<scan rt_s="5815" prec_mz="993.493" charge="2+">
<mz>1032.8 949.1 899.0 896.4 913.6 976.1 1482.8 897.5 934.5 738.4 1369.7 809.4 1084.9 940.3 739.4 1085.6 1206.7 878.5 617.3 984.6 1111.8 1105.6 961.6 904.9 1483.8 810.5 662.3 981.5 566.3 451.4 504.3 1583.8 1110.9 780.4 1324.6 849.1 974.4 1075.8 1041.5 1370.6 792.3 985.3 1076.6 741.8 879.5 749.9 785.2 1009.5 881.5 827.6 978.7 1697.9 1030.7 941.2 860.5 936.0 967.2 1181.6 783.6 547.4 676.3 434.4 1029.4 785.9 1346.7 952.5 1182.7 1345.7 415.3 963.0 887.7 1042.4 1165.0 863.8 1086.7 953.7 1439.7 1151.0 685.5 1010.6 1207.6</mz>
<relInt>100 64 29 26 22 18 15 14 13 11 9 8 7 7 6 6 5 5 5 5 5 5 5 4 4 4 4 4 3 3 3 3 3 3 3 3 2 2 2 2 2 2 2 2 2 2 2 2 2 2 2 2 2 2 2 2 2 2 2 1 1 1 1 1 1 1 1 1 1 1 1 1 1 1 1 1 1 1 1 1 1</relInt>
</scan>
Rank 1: (+304.21)-ELDPTNMTYITNQAA
Chance of being right: 90%
Theoretical neutral mass: 1984.9736 Da | Matched intensity: 14% | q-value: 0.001 | Protein: Stress-induced-phosphoprotein 1 (STIP1, P31948) | Protein's organism: Homo sapiens | Specificity: one end was not made by the enzyme
Peak identities:
y5+ 504.3
y6+ 617.3
y7+ 780.4
y12+ 1324.6
b3+ 662.3
b6+ 974.4
b7+ 1105.6
b8+ 1206.7
b9+ 1369.7
b10+ 1482.8
b11+ 1583.8
b12+ 1697.9
parent-H2O++ 984.6
b8+ M+1 1207.6
b9+ M+1 1370.6
b10+ M+1 1483.8

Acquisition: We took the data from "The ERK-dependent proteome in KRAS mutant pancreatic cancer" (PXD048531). Taxonomy: Homo sapiens. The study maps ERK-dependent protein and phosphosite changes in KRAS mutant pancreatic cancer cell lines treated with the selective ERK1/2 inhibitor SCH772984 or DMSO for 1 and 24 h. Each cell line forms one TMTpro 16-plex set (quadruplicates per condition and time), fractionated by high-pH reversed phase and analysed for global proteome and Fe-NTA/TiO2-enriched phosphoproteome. Experimental condition: material: cultured cells; health: pancreatic ductal adenocarcinoma (KRAS mutant); extract: total peptides (global proteome); multiplexed conditions: SCH772984 1 uM vs vehicle (DMSO), 1 h and 24 h; fraction: 16. Proteolysis: trypsin. How were the spectra acquired? On Orbitrap Fusion Lumos, using CID. Fragments were measured at unit resolution, so match them within 0.5 m/z.